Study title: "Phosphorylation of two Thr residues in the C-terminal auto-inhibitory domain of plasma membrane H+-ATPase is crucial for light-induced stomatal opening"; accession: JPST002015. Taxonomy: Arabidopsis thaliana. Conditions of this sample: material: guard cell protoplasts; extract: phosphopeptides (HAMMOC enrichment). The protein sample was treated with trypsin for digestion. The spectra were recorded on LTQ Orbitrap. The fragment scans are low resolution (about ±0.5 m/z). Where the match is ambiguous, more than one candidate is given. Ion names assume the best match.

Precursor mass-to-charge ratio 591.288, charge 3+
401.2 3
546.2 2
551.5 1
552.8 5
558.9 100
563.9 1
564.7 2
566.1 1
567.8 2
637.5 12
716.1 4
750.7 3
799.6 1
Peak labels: y3 401.2 | b12-H3PO4(2+) 637.5 | b14-H3PO4(2+) 750.7 | precursor-H3PO4(3+) 558.9
Peptide call: SRPAVSYSSRLS[+79.9663]PER [80%]
Precursor neutral mass: 1770.842 Da